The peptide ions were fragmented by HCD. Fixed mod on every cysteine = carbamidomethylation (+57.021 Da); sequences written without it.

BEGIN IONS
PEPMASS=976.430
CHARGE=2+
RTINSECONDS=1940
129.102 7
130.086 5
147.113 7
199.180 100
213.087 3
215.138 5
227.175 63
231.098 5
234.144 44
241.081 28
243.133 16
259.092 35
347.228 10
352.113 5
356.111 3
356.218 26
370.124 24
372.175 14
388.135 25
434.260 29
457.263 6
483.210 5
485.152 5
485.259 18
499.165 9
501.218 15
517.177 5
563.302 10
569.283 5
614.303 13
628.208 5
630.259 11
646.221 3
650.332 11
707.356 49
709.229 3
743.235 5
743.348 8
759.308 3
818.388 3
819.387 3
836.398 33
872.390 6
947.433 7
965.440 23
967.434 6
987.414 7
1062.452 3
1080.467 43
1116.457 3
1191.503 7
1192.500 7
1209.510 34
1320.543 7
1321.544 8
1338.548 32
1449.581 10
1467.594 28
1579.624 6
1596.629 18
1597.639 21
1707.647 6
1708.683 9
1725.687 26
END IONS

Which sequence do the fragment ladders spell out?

The uncharged mass of the precursor at m/z 976.430 (2+) is 1950.845 Da.

The y series is read from the C-terminus and starts from water plus a proton (19.018):
y1 147.113: +128.095 = K
y2 234.144: +87.031 = S
y3 347.228: +113.084 = L/I
y4 434.260: +87.032 = S
y5 563.302: +129.042 = E
y6 650.332: +87.030 = S
y7 707.356: +57.024 = G
y8 836.398: +129.042 = E
y9 965.440: +129.042 = E
y10 1080.467: +115.027 = D
y11 1209.510: +129.043 = E
y12 1338.548: +129.038 = E
y13 1467.594: +129.046 = E
y14 1596.629: +129.035 = E
y15 1725.687: +129.058 = E
Last y ion to whole peptide (MH+): 226.17 = possibly L/I + L/I

b series (read from the N-terminus; start 1.007, a proton):
b2 227.175: +226.168 = possibly L/I + L/I
b3 356.218: +129.043 = E
b4 485.259: +129.041 = E
b5 614.303: +129.044 = E
b6 743.348: +129.045 = E
b7 872.390: +129.042 = E
b8 987.414: +115.024 = D
b9 1116.457: +129.043 = E

So far the sequence reads [226.168]EEEEEDEEGSESLSK, with masses in place of the unread parts. L stands for leucine or isoleucine, which have the same mass.

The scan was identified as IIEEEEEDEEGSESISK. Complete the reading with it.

- II: calculated 226.168, observed 226.168
Total: 1950.843 Da calculated, 1950.845 Da from the precursor.

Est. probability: 99%
Peak identities: 129.102 y1-H2O, 130.086 y1-NH3, 147.113 y1, 199.180 a2, 215.138 IE-CO internal, 227.175 b2, 231.098 EE-CO internal, 234.144 y2, 241.081 EE-H2O internal, 243.133 IE internal, 259.092 EE internal, 347.228 y3, 356.218 b3, 370.124 EEE-H2O internal, 372.175 IEE internal, 388.135 EEE internal, 434.260 y4, 457.263 a4, 485.259 b4, 501.218 IEEE internal, 517.177 EEEE internal, 563.302 y5, 614.303 b5, 650.332 y6, 707.356 y7, 743.348 b6, 818.388 y8-H2O, 819.387 y8-H2O 13C, 836.398 y8, 872.390 b7, 947.433 y9-H2O, 965.440 y9, 987.414 b8, 1062.452 y10-H2O, 1080.467 y10, 1116.457 b9, 1191.503 y11-H2O, 1192.500 y11-H2O 13C, 1209.510 y11, 1320.543 y12-H2O, 1321.544 y12-H2O 13C, 1338.548 y12, 1449.581 y13-H2O, 1467.594 y13, 1579.624 y14-NH3, 1596.629 y14, 1597.639 y14 13C, 1725.687 y15